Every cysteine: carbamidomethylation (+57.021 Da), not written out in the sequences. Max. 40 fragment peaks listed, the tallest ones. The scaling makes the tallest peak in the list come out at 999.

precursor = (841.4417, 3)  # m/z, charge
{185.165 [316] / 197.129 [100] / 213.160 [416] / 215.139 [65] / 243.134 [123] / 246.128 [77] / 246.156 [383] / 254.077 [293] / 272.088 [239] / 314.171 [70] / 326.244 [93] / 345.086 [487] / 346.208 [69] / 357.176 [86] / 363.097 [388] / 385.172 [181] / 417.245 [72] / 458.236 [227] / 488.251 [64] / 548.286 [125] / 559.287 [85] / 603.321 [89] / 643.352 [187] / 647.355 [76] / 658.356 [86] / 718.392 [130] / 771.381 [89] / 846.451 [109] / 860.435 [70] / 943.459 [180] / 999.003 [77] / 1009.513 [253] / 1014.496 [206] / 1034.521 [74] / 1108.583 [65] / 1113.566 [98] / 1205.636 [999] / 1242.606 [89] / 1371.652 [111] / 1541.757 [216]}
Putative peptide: VLLEAGEGLVGLEEVAGQDGKPDAR
Match probability: 0.99
PTMs: none
Chemical formula: C108H180N30O39
Mass error: +0.3 ppm
Share of listed intensity explained: 45%
Bond coverage: 13 of 24
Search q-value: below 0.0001
Protein match: Dipeptidyl peptidase 3 (dpp3, A0A8C4DG59)
Protein's organism: Dicentrarchus labrax
Fragment matches: 185.17 -> a2 | 213.16 -> b2 | 215.14 -> int LE-CO | 243.13 -> int LE | 246.16 -> y2 | 314.17 -> int LEA | 326.24 -> b3 | 357.18 -> int GEGL | 458.24 -> y4 | 548.29 -> y11-H2O^2 | 643.35 -> y6 | 771.38 -> y15^2 | 943.46 -> y9 | 999.00 -> y20^2 | 1014.50 -> y10 | 1034.52 -> y21^2 | 1113.57 -> y11 | 1242.61 -> y12 | 1371.65 -> y13 | 1541.76 -> y15

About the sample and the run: Sample organism: Dicentrarchus labrax. European seabass juveniles were fed plant-based diets with four dietary methionine levels (0.77%, 1%, 1.36% and 1.66% w/w; 1% is the reference diet) for 85 days in triplicate tanks. Liver proteomes of three fish per tank (nine per diet) were compared by label-free shotgun proteomics to assess the hepatic response to methionine supplementation. Experimental condition: material: liver; time: 85 days of feeding. Protease for the digest: trypsin. These spectra were measured on Q Exactive.